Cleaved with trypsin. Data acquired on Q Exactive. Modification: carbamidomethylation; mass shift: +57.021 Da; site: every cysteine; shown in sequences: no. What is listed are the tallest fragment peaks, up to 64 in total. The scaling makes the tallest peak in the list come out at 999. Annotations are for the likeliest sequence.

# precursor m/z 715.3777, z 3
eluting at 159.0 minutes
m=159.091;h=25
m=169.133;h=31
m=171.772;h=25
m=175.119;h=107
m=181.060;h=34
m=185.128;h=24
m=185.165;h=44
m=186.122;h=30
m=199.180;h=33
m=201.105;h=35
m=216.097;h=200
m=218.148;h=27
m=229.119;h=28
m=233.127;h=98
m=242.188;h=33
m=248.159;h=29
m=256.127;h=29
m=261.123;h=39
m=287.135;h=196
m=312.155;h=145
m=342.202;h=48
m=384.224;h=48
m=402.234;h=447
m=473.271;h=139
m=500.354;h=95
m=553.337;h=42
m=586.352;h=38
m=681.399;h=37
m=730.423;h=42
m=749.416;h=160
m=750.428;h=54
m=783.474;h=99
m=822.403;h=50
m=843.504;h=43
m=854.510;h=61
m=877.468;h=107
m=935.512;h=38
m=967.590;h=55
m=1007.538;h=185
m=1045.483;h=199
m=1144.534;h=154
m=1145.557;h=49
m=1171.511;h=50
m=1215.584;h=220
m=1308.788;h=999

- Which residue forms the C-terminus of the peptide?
  Lysine, i.e. K.

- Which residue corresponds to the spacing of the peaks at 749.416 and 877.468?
  The spacing of 128.052 matches glutamine (Q), whose residue mass is 128.059.

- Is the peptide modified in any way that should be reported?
  Modifications to report: none.

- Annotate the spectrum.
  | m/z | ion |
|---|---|
| 248.159 | y(2) +TK |
| 402.234 | y(4) +PG |
| 473.271 | y(5) +A |
| 586.352 | y(6) +L |
| 749.416 | y(7) +Y |
| 877.468 | y(8) +Q |
| 242.188 | b(2) +KL |
| 553.337 | b(5) +PVD |
| 1007.538 | b(9) |
| 384.224 | y(4)-H2O |
| 256.127 | internal PGT |
| 312.155 | internal PVD |
| 159.091 | W immonium |

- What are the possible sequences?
  - KLPVDPWGNPYQYLAPGTK - high, 99%

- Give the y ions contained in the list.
  y2, y4, y5, y6, y7 and y8.

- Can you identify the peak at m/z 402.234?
  The ion y(4) gives the peak at m/z 402.234; it corresponds to the last 4 residues (PGTK), charge 1+.

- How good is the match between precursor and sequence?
  +0.5 ppm, based on a calculated m/z of 715.3774.

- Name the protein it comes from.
  Type II secretion system core protein G (xcpT, Q00514), residues 96 to 114.